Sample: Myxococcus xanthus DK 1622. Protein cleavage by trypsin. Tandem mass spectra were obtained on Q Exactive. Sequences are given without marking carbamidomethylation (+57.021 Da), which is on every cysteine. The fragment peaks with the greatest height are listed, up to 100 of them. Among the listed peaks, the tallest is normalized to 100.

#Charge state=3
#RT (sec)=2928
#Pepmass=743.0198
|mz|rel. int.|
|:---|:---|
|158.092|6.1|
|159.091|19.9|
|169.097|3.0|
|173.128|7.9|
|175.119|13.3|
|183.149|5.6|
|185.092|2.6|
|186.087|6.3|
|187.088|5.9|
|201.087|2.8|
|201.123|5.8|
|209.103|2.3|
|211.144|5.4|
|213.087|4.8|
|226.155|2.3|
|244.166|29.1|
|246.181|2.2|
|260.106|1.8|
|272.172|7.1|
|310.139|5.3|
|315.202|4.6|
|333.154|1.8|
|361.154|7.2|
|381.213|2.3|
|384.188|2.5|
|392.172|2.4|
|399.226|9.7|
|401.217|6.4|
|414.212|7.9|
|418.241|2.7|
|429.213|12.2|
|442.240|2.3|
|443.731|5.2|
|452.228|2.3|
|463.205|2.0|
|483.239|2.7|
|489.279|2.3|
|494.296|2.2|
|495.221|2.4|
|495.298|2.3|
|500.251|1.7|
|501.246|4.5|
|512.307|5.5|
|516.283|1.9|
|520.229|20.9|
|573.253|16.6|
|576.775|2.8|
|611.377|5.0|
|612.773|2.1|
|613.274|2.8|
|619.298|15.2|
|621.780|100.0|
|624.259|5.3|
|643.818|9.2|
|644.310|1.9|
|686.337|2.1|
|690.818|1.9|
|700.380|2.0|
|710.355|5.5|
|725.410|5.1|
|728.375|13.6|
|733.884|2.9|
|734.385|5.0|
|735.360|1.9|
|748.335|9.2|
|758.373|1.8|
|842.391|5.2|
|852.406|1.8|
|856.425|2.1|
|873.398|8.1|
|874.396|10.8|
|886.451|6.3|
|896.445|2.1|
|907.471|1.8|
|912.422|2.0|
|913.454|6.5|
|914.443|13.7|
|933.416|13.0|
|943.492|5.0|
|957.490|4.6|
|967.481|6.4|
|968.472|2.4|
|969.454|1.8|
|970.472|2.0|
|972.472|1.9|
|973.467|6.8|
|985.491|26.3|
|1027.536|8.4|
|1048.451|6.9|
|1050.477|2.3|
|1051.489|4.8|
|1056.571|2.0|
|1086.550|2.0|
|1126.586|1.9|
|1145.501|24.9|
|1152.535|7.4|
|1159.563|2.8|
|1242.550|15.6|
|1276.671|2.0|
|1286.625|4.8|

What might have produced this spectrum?
LYHSVGAWAPPDGQEVGAGCR (prob. 0.99)

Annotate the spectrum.
m/z 175.119: y1 +R
m/z 392.172: y3 +GC
m/z 463.205: y4 +A
m/z 520.229: y5 +G
m/z 619.298: y6 +V
m/z 748.335: y7 +E
m/z 933.416: y9 +GQ
m/z 1048.451: y10 +D
m/z 1145.501: y11 +P
m/z 573.253: y11++
m/z 1242.550: y12 +P
m/z 621.780: y12++
m/z 414.212: b3 +LYH
m/z 501.246: b4 +S
m/z 728.375: b7 +VGA
m/z 914.443: b8 +W
m/z 985.491: b9 +A
m/z 158.092: y1-NH3
m/z 612.773: y12-H2O++
m/z 613.274: y12-NH3++
m/z 483.239: b4-H2O
m/z 710.355: b7-H2O
m/z 896.445: b8-H2O
m/z 967.481: b9-H2O
m/z 874.396: b17-NH3++
m/z 700.380: a7
m/z 886.451: a8
m/z 957.490: a9
m/z 169.097: int(AP)
m/z 185.092: int(PD-CO)
m/z 186.087: int(GQ)
m/z 213.087: int(PD)
m/z 310.139: int(PPD)
m/z 452.228: int(WAPP)
m/z 495.221: int(PPDGQ)
m/z 624.259: int(PPDGQE)
m/z 159.091: imm(W)

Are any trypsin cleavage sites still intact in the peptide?
Count: 0.

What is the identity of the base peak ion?
Assignment for m/z 621.780: y12++, i.e. the last 12 residues (PPDGQEVGAGCR), charge 2+.

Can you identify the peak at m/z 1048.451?
The ion at m/z 1048.451 is y10, corresponding to the last 10 residues (DGQEVGAGCR), charge 1+.